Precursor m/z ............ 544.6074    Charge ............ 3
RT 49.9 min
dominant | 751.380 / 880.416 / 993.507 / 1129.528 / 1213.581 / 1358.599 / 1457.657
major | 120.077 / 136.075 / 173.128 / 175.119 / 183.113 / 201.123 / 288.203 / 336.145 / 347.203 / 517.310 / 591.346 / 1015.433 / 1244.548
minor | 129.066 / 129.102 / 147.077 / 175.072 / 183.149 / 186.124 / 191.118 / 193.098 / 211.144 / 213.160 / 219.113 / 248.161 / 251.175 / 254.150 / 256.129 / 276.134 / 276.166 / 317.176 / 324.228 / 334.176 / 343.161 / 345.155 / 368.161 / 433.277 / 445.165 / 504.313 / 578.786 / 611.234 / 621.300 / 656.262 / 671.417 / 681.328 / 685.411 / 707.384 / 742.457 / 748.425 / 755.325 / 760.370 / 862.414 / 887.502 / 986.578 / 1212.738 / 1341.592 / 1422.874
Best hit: ISAFGYLEC(cam)SAK(cam)TK [probable]
Molecular formula: C72H114N18O23S; Precursor mass error: -1.3 ppm; Intensity explained: 38%; Backbone bonds with an ion: 10 of 13; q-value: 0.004; From protein: Rho-related GTP-binding protein RhoC (RHOC, P08134); Location: 151-164; Taxon: Homo sapiens; Stretches of unproven order: I1-S2, A3-F4, T13-K14
Assigned peaks: 129.10: y1-H2O | 136.08: imm. Y | 173.13: a2 | 183.11: b2-H2O | 201.12: b2 | 248.16: y2 | 254.15: b3-H2O | 276.13: internal AFG | 334.18: internal GYL | 368.16: internal FGY | 433.28: y3 | 504.31: y4 | 578.79: y9++ | 591.35: y5 | 621.30: b6-H2O | 751.38: y6 | 862.41: y7-H2O | 880.42: y7 | 993.51: y8 | 1213.58: y10

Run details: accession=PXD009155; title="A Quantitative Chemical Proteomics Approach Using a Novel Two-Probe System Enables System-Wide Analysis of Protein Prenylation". The study covers Homo sapiens and Mus musculus. Proteins were cut into peptides with trypsin. Instrument = Q Exactive.